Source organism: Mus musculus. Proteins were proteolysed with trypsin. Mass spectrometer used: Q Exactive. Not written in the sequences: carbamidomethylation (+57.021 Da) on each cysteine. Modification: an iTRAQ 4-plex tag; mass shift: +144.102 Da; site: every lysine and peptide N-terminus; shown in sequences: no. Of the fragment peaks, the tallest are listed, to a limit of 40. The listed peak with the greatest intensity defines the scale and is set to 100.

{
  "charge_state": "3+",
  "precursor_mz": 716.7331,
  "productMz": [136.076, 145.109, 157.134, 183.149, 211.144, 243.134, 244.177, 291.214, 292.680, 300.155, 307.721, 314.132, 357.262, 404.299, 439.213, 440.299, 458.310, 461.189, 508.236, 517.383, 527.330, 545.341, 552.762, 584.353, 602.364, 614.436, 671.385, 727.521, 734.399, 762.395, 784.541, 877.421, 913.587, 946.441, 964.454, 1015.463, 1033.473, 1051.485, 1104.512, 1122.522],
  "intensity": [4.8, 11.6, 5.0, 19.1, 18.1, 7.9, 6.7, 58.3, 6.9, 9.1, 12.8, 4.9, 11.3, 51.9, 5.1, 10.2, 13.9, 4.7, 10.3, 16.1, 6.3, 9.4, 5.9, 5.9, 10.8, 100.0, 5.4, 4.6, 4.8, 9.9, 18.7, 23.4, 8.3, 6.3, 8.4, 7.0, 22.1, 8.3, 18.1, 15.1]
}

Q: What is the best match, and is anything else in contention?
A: VLTSGCDSSALEGLPLIK
How sure: 99%

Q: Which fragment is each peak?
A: 145.109: tag ion; 183.149: int. LP-CO; 211.144: int. LP; 243.134: int. LE; 244.177: b1; 291.214: y1; 300.155: int. LEG; 307.721: y4++; 357.262: b2; 404.299: y2; 440.299: b3-H2O; 458.310: b3; 517.383: y3; 527.330: b4-H2O; 545.341: b4; 584.353: b5-H2O; 602.364: b5; 614.436: y4; 727.521: y5; 734.399: a6; 762.395: b6; 784.541: y6; 877.421: b7; 913.587: y7; 946.441: b8-H2O; 964.454: b8; 1033.473: b9-H2O; 1051.485: b9; 1104.512: b10-H2O; 1122.522: b10

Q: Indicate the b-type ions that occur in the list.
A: b1, b2, b3, b4, b5, b6, b7, b8, b9 and b10.